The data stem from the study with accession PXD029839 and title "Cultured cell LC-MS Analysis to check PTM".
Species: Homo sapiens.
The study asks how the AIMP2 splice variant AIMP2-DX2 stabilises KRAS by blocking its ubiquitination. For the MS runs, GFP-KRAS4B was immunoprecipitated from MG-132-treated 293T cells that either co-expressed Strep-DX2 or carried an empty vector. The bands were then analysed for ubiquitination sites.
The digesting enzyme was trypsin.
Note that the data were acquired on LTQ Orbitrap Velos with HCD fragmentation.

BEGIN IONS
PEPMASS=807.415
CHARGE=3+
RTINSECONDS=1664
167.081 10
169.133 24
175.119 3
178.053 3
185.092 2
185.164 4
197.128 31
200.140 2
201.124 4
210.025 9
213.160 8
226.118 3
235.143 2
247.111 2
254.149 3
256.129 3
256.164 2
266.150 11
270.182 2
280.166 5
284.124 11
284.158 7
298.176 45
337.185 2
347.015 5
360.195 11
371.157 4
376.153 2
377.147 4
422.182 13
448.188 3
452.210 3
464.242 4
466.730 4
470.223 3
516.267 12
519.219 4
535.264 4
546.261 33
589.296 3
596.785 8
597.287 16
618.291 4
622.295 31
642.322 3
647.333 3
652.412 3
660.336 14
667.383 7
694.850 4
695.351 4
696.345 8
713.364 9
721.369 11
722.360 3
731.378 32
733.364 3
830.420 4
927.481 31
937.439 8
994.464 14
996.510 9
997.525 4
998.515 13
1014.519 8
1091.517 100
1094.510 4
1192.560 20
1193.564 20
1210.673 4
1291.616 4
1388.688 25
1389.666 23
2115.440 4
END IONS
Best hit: IVM[Oxidation]TQTAPSALVTPGESVSISC[Carbamidomethyl]R - good, 85%; alternatively something else - speculative, 15%
Chemical formula: C101H174N28O36S2
Monoisotopic mass: 2419.2087 Da
Share of listed intensity explained: 49%
Assigned peaks: 175.119 y1 | 185.164 a2 | 213.160 b2 | 256.129 internal APS | 280.166 internal VTP-H2O | 284.124 internal PGE | 298.176 internal VTP | 360.195 b3 | 371.157 internal PGES | 377.147 internal M[Oxidation]TQ | 422.182 y3 | 448.188 internal SISC[Carbamidomethyl] | 470.223 internal PGESV | 535.264 y4 | 546.261 y10++ | 589.296 b5 | 596.785 y11++ | 622.295 y5 | 721.369 y6 | 830.420 y16++ | 937.439 y8 | 994.464 y9 | 1091.517 y10 | 1192.560 y11 | 1193.564 y11 iso1 | 1291.616 y12